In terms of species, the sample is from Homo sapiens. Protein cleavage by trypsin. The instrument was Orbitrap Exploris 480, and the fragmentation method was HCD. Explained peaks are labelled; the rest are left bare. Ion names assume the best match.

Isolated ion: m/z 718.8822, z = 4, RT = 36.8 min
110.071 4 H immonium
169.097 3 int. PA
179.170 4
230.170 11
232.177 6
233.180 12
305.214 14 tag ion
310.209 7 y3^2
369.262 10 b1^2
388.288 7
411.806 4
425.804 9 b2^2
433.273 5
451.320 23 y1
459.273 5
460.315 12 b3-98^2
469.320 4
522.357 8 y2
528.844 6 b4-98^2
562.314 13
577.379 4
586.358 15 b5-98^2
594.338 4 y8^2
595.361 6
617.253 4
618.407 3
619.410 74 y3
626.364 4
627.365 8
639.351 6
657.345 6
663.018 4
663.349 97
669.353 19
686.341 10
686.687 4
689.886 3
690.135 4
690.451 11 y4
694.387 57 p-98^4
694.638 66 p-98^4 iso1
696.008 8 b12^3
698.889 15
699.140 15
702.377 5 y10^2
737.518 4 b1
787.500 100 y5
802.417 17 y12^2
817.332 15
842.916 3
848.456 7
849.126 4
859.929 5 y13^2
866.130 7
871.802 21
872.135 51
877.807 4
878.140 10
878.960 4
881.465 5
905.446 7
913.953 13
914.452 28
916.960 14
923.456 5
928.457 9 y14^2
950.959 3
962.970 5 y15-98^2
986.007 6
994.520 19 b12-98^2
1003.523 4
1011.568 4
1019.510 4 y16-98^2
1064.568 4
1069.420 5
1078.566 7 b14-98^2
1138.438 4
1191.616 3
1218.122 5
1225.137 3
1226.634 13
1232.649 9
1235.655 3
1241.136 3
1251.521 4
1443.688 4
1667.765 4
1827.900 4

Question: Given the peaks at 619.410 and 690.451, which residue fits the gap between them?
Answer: The difference is 71.041, which corresponds to alanine (A), residue mass 71.037.

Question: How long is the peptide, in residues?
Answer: It has 17 residues.

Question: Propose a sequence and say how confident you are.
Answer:
#1 [TMTpro]-K[TMTpro]LS[Phospho]HDAESEREDPAPAK[TMTpro], probability 99%

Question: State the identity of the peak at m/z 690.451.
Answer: m/z 690.451 = y4; the last 4 residues (APAK), charge 1+.

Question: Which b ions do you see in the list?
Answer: b1, b2 and b12.